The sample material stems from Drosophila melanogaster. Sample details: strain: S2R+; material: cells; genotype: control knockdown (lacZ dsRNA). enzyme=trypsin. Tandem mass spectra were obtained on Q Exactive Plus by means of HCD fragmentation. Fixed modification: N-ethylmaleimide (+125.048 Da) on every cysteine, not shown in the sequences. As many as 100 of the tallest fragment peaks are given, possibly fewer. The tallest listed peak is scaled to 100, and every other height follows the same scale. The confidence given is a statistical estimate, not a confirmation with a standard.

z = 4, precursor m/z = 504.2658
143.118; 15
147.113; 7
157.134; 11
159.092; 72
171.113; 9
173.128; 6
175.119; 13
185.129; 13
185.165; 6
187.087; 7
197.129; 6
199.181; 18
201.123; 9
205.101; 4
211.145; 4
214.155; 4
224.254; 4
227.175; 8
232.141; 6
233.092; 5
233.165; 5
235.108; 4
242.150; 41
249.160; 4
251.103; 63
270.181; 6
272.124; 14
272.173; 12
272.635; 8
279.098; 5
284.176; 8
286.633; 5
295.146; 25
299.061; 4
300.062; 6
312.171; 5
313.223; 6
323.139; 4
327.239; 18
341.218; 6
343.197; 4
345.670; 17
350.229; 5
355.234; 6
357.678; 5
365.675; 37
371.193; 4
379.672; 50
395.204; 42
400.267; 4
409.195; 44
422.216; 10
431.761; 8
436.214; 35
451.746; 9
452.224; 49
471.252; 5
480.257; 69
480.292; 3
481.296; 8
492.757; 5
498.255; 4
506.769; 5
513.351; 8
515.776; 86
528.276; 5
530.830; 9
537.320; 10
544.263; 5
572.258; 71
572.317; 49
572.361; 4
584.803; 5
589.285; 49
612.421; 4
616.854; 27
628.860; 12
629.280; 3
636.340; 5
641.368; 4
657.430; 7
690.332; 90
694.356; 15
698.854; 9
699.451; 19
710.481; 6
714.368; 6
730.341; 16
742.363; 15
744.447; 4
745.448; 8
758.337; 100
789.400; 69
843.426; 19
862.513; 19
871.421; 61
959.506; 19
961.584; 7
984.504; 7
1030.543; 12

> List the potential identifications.
#1 RHDYWLLAGIVTHGYGR - 99%

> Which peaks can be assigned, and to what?
175.119,y1+
232.141,y2+
395.204,y3+
452.224,y4+
589.285,y5+
295.146,y5++
690.332,y6+
345.670,y6++
789.400,y7+
451.746,y8++
959.506,y9+
480.257,y9++
1030.543,y10+
515.776,y10++
572.317,y11++
628.860,y12++
409.195,b3+
205.101,b3++
572.258,b4+
286.633,b4++
758.337,b5+
379.672,b5++
871.421,b6+
436.214,b6++
984.504,b7+
492.757,b7++
528.276,b8++
471.252,y9-H2O++
506.769,y10-H2O++
544.263,a4+
730.341,a5+
843.426,a6+
143.118,int(GI-CO)
157.134,int(LA-CO)
171.113,int(GI)
173.128,int(VT-CO)
185.129,int(LA)
199.181,int(LL-CO)
201.123,int(VT)
227.175,int(LL)
242.150,int(LAG)
251.103,int(DY-CO)
270.181,int(GIV)
279.098,int(DY)
341.218,int(AGIV)
355.234,int(LLAG)
159.092,imm. W